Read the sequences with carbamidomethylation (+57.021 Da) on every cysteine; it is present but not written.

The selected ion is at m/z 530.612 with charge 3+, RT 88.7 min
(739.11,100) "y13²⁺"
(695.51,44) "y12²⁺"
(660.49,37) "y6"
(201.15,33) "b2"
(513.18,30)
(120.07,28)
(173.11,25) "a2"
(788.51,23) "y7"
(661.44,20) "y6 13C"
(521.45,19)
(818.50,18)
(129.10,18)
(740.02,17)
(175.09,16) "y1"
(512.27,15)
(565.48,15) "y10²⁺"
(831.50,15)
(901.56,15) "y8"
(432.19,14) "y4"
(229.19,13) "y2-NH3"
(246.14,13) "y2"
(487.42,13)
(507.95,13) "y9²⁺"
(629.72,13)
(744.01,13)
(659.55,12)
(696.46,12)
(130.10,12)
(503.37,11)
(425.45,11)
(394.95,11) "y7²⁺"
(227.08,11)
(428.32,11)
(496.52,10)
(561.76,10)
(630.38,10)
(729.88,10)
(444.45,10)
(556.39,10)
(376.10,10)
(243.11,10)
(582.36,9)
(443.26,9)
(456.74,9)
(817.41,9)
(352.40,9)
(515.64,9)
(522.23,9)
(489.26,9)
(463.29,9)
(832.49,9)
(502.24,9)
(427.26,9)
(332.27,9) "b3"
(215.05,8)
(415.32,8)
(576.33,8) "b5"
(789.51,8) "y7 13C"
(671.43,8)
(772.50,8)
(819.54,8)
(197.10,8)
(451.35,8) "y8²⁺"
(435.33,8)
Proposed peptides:
* LSMEDLLKEVGEAR, probability 0.99
Modifications: none | Molecular formula: C67H116N18O24S | Backbone bonds with an ion: 11 of 13 | Protein match: Delta-aminolevulinic acid dehydratase (PBGS, S8F7E9) | Organism: Toxoplasma gondii | Order taken from the database: E9-V10, G11-E12

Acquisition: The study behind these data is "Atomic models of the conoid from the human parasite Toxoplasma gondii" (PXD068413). This sample is of Toxoplasma gondii origin. Isolated conoid preparation run on 12% Bis-Tris SDS-PAGE, lanes cut into three sections and pooled, in-gel trypsin digestion; 2 h gradient on C18 CSH nanocolumn, Orbitrap Eclipse OT-IT-HCD. Proteolysis was carried out with trypsin. The measurements were made on Orbitrap Eclipse. The fragment scans are low resolution (about ±0.5 m/z).